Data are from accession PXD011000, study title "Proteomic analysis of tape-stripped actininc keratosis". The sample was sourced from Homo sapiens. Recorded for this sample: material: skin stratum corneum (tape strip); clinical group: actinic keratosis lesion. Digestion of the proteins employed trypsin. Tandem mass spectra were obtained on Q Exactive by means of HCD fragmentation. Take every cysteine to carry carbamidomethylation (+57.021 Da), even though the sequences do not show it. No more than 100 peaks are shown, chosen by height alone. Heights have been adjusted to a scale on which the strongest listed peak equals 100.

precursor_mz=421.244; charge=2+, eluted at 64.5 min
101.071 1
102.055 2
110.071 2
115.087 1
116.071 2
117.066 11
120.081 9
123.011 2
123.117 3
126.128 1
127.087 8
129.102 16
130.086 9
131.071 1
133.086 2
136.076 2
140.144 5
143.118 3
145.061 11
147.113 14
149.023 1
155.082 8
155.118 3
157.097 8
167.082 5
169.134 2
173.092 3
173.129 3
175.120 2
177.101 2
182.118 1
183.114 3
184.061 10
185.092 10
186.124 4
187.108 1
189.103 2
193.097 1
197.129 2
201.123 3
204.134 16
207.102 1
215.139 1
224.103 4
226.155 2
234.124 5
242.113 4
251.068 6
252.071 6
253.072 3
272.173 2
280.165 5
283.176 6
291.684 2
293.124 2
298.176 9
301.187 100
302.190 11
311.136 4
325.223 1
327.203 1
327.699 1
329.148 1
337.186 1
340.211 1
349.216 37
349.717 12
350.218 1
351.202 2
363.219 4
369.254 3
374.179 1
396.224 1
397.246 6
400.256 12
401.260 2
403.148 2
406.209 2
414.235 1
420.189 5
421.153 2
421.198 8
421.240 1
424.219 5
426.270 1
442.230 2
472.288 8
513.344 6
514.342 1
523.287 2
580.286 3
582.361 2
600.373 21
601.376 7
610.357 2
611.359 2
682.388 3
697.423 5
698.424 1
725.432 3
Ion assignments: 147.113: y1 +K; 204.134: y2 +G; 301.187: y3 +P; 400.256: y4 +V; 513.344: y5 +L; 600.373: y6 +S; 697.423: y7 +P; 349.216: y7²⁺; 145.061: b2 +SG; 242.113: b3 +P; 329.148: b4 +S; 442.230: b5 +L; 129.102: y1-H2O; 130.086: y1-NH3; 186.124: y2-H2O; 187.108: y2-NH3; 283.176: y3-H2O; 582.361: y6-H2O; 291.684: y6-H2O²⁺; 340.211: y7-H2O²⁺; 224.103: b3-H2O; 311.136: b4-H2O; 424.219: b5-H2O; 523.287: b6-H2O; 117.066: a2; 414.235: a5; 421.240: parent²⁺; 127.087: internal GP-CO; 155.082: internal GP; 157.097: internal PS-CO; 167.082: internal PS-H2O; 169.134: internal VP-CO; 173.129: internal SL-CO; 183.114: internal SL-H2O; 185.092: internal PS; 197.129: internal VP; 201.123: internal SL; 280.165: internal PSL-H2O; 298.176: internal PSL; 397.246: internal PSLV; 302.190: y3 isotope; 349.717: y7²⁺ isotope; 350.218: y7²⁺ 2nd isotope; 401.260: y4 isotope; 514.342: y5 isotope; 601.376: y6 isotope; 698.424: y7 isotope
ID: SGPSLVPGK (prob. 99%)
Modified residues: none
Chemical formula: C37H64N10O12
Calculated mass: 840.4705 Da
Bond coverage: 7 of 8
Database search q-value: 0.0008
From protein: C-type lectin domain family 4 member K (CD207, Q9UJ71)
Organism: Homo sapiens